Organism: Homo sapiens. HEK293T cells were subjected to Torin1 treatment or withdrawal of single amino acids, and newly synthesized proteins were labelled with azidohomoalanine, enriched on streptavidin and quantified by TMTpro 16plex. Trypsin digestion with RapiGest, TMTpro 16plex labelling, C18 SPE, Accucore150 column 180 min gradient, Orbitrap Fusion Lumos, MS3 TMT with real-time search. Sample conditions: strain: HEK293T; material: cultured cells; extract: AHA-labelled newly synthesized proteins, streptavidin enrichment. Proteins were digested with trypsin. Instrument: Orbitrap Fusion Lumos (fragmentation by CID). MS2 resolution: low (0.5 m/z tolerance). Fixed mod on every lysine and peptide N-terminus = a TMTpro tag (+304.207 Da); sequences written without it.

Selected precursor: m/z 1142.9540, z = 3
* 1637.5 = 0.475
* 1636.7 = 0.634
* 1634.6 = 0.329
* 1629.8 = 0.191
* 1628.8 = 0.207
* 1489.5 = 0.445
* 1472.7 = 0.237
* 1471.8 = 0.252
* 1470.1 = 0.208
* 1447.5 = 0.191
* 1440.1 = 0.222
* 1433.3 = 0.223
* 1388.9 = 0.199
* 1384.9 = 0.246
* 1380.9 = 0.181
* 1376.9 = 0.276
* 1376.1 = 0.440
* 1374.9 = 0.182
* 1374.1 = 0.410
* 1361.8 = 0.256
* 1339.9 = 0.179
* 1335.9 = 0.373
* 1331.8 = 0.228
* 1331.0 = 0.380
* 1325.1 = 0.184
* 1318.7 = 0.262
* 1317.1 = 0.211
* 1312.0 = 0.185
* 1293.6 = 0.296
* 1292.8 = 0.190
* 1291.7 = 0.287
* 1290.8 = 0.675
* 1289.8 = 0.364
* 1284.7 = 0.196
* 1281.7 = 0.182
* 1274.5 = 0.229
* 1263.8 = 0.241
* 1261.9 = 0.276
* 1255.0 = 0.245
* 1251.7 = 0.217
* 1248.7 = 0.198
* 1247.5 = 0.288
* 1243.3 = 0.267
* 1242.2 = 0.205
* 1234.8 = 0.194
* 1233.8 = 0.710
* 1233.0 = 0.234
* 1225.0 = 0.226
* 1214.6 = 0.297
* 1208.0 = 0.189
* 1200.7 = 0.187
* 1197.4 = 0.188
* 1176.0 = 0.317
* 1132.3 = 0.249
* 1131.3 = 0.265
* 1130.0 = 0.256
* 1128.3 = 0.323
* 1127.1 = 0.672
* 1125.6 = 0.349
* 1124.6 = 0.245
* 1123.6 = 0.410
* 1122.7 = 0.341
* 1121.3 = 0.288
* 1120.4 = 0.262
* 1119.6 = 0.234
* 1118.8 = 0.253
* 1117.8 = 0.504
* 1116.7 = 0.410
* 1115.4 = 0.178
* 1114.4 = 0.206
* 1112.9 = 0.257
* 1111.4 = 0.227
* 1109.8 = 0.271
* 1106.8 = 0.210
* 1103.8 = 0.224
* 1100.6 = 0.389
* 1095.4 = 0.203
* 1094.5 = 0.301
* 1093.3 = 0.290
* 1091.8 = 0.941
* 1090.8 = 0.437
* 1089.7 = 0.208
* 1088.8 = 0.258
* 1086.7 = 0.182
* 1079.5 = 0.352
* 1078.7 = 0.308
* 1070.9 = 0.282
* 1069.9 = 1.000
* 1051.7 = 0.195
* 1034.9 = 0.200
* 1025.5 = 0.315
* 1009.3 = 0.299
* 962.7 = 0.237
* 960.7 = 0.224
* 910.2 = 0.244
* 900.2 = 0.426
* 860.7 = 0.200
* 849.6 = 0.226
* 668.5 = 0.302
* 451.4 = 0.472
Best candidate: INEVSSSDDKDAFYVADLGDILK
Estimated probability: 0.90
Chemical formula: C134[13C]21H247N29[15N]6O50
Calculated monoisotopic mass: 3425.8388 Da
Mass error: +0.4 ppm
Matched intensity: 19%
Bonds covered: 10 of 22
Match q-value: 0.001
Protein match: Ornithine decarboxylase (ODC1, P11926)
Residues: 28-50
Organism: Homo sapiens
Neutral mass: 3425.840 Da
Stretches of unproven order: I1-S5, S6-D9, K10-D11, A12-F13, V15-A16, G19-D20
Identified fragments: [(1290.8, "y18^2"), (451.4, "y1"), (1376.1, "b20^2"), (1090.8, "b14^2"), (900.2, "b11^2"), (1289.8, "b18^2"), (1176.0, "b16^2"), (1009.3, "b13^2"), (1247.5, "y17^2 or y9"), (1131.3, "b15-H2O^2"), (1088.8, "y14^2"), (962.7, "y6"), (1233.0, "b17^2"), (849.6, "y5"), (1251.7, "b9"), (1628.8, "y12"), (1629.8, "y12 13C")]